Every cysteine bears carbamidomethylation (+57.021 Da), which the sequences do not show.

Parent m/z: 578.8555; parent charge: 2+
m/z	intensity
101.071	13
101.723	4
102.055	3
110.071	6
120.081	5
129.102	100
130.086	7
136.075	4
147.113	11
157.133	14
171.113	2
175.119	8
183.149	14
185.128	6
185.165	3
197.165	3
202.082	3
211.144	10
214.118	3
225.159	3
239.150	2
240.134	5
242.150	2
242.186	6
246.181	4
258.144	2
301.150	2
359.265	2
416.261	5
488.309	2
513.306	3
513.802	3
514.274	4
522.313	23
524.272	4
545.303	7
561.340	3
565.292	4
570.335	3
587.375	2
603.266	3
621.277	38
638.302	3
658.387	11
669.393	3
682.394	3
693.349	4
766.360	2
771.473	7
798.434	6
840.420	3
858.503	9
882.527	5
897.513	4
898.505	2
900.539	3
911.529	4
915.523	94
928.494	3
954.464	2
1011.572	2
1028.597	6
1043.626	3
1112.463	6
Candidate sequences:
1. LKGSLLELQR | confident, 99%
Modified residues: none | Theoretical neutral mass: 1155.6976 Da | Mass error: -1.0 ppm | Share of listed intensity explained: 39% | Backbone bonds with an ion: 8 of 9 | Protein: Nesprin-1 (SYNE1, Q8NF91) | Residues: 6172-6181 | Observed mass: 1155.696 Da
Labelled peaks: imm. Q at 101.071; imm. E at 102.055; y1+ at 175.119; b2-NH3+ at 225.159; int. GSL-H2O at 240.134; b2+ at 242.186; int. GSL at 258.144; y3+ at 416.261; y9-H2O++ at 513.306; y9-NH3++ at 513.802; y9++ at 522.313; y4+ at 545.303; y5+ at 658.387; y6+ at 771.473; y7+ at 858.503; y8-H2O+ at 897.513; y8-NH3+ at 898.505; y8+ at 915.523; y9+ at 1043.626

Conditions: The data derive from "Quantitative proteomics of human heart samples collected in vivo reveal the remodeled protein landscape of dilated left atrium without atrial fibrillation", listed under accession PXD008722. Sample from Homo sapiens. Conditions of this sample: material: right atrium biopsy; clinical group: mitral valve regurgitation; fraction: 4. Proteins were subjected to digestion with trypsin. Spectra were acquired by HCD fragmentation; the instrument was Q Exactive.